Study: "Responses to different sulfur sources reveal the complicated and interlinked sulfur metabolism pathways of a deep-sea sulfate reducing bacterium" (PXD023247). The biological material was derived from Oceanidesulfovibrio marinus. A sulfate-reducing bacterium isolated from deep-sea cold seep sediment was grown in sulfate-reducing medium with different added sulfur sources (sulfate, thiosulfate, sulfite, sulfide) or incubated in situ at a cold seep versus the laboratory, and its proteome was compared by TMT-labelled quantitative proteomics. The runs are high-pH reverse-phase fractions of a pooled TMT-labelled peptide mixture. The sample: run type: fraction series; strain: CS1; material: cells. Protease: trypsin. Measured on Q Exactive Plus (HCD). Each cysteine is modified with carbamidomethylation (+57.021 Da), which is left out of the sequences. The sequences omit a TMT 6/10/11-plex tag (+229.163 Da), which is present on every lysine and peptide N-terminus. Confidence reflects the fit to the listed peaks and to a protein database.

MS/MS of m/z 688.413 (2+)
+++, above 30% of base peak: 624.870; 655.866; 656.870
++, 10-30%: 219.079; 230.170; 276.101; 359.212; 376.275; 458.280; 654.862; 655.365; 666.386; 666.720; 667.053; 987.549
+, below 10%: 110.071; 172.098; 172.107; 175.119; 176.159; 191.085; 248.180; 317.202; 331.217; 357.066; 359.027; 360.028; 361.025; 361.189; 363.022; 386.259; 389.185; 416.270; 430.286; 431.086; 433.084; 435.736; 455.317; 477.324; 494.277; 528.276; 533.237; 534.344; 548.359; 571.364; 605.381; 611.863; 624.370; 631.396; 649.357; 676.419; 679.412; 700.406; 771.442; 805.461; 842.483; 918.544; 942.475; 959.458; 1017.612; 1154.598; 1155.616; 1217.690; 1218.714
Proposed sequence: EVLEAAGTK
Reliability: high, 99%
PTMs: only the fixed ones
Share of listed intensity explained: 22%
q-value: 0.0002
Protein match: Nucleotide sugar dehydrogenase (DQK91_13895, A0A6P1ZHS2)
Position in protein: 243-251
Neutral mass: 1374.811 Da
Residues whose order the peaks leave open: none
Matched peaks: 230.17: tag ion | 331.22: a1 | 359.21: b1 | 376.28: y1 | 430.29: a2 | 458.28: b2 | 477.32: y2 | 534.34: y3 | 571.36: b3 | 605.38: y4 | 676.42: y5 | 679.41: precursor-18^2+ | 700.41: b4 | 771.44: b5 | 805.46: y6 | 842.48: b6 | 918.54: y7 | 1017.61: y8